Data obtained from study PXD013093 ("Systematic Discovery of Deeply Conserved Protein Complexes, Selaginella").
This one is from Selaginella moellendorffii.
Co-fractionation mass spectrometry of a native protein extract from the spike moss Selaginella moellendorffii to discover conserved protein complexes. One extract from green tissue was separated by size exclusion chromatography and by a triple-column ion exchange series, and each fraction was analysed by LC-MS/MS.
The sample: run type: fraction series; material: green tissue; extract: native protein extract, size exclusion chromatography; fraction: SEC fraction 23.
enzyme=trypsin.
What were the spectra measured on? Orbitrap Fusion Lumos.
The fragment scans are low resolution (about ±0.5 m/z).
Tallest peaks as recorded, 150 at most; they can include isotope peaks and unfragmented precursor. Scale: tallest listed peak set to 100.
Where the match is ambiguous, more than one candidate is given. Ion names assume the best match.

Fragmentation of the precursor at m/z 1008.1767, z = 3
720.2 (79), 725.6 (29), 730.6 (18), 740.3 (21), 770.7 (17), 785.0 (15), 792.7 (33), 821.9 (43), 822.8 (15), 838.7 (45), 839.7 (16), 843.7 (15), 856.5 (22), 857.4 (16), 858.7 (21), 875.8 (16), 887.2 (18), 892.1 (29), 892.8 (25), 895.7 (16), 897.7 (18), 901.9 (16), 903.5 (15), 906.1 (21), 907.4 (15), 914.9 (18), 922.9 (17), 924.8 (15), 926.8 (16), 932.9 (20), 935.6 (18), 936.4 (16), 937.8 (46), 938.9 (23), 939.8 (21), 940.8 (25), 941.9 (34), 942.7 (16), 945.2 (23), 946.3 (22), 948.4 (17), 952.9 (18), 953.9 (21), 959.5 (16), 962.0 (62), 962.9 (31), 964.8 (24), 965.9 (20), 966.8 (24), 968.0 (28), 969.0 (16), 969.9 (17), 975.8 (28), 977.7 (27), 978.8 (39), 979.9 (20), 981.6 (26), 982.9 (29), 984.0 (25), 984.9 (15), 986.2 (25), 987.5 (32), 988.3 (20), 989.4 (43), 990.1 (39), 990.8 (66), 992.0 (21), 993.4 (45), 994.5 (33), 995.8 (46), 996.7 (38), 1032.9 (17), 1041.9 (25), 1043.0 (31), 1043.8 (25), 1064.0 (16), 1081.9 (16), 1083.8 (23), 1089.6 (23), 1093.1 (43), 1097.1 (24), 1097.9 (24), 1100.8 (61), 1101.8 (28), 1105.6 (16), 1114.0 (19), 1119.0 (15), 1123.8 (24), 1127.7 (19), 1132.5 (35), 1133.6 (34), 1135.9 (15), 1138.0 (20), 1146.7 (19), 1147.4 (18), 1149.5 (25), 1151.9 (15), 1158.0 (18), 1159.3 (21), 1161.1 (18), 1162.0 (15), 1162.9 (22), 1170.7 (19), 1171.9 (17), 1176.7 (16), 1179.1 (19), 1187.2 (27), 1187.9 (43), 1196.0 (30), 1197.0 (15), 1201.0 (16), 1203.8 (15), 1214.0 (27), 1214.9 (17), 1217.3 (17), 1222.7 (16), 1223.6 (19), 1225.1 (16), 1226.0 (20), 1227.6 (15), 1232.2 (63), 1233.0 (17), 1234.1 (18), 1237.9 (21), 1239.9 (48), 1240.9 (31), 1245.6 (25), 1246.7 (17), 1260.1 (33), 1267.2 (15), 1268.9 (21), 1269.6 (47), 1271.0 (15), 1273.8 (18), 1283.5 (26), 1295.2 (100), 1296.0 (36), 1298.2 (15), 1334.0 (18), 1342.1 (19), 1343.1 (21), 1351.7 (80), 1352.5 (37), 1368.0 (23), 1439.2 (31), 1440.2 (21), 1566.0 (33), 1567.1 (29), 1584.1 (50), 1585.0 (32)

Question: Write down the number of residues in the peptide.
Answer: The peptide is 26 residues long.

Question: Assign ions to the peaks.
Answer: 725.6 [y_6], 838.7 [y_7], 937.8 [y_8], 1100.8 [y_9], 770.7 [y_13++], 941.9 [y_16++], 1187.9 [y_20++], 1269.6 [y_21++], 897.7 [b_8], 962.0 [b_17++], 1093.1 [b_19++], 1295.2 [b_22++], 1214.0 [b_21++ or y_10], 1351.7 [b_23++ or b_12-NH3], 1439.2 [b_25++ or y_12], 839.7 [y_7 iso1], 938.9 [y_8 iso1], 1101.8 [y_9 iso1]

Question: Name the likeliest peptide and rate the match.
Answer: LGDSIYFTDEVQDTPQLYVIQYLSSK, very likely